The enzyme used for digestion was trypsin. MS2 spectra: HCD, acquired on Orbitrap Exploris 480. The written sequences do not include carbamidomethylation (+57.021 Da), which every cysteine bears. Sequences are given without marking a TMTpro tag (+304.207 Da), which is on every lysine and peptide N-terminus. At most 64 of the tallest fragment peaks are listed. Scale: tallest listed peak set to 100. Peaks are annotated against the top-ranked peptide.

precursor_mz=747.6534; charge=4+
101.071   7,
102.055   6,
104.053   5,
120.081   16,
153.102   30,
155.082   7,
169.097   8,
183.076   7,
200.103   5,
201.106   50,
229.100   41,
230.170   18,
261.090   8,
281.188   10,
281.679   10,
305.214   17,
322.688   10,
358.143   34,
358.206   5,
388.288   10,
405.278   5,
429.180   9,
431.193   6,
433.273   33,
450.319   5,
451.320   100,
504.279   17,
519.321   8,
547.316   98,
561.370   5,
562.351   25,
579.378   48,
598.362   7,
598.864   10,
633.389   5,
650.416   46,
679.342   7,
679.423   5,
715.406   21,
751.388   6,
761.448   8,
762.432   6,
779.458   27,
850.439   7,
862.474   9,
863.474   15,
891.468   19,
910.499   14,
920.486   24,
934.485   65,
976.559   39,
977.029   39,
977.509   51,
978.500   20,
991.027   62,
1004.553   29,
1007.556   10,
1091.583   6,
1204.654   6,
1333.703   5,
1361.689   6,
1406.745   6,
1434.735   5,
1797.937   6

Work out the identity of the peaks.
451.320 -> y1 | 579.378 -> y2 | 650.416 -> y3 | 779.458 -> y4 | 910.499 -> y5 | 1007.556 -> y6 | 504.279 -> y6^2+ | 433.273 -> b1 | 547.316 -> b2 | 715.406 -> b4 | 862.474 -> b5 | 977.509 -> b6 | 751.388 -> b11^2+ | 850.439 -> b13^2+ | 934.485 -> b15^2+ | 991.027 -> b16^2+ | 561.370 -> y2-18 | 562.351 -> y2-17 | 281.679 -> y2-17^2+ | 633.389 -> y3-17 | 761.448 -> y4-18 | 762.432 -> y4-17 | 405.278 -> a1 | 519.321 -> a2 | 169.097 -> int. PA | 200.103 -> int. AQ | 201.106 -> int. PM-28 | 229.100 -> int. PM | 261.090 -> int. ME | 358.143 -> int. PME | 429.180 -> int. PMEA | 431.193 -> int. PAFD | 101.071 -> immonium Q | 102.055 -> immonium E | 104.053 -> immonium M | 120.081 -> immonium F | 305.214 -> intact tag

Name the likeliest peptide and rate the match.
QNPAFDPAEARPTPALPMEAQK [99%]

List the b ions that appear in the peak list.
b1, b2, b4, b5, b6, b11, b13, b15 and b16.

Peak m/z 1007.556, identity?
m/z 1007.556 is y6: the last 6 residues (PMEAQK), charge 1+.

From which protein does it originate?
Chromosome alignment-maintaining phosphoprotein 1 (Champ1, Q8K327), residues 115 to 136.